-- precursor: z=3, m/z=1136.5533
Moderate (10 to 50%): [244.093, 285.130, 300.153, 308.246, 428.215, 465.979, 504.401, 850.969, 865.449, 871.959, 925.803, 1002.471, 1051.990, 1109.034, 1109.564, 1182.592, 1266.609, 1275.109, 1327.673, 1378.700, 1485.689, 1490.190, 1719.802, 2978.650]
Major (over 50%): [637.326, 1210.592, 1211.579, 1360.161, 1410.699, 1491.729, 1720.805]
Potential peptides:
* LADQC[+57.0215]TGLQ[+0.9840]GFLVFHSFGGGTGSGFTSLLM[+15.9949]ER - 0.85
* anything else - 0.15
Mass error: +12.3 ppm; Precursor neutral mass: 3406.638 Da
Annotated peaks:
865.449 → y7+
1485.689 → y15+
1719.802 → y17+
1002.471 → y19++
1051.990 → y20++
1210.592 → y23++
1275.109 → y24++
1360.161 → y26++
1410.699 → y27++
300.153 → b3+
428.215 → b4+
1266.609 → y24-NH3++
244.093 → int. DQ
1720.805 → y17+ isotope

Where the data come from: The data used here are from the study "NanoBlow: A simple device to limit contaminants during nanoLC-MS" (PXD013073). The material is from Mus musculus. The sample: material: brain tryptic digest; dose: 100 ng peptide injected. Proteins were cut into peptides with trypsin. Spectra from Q Exactive, fragmentation method HCD.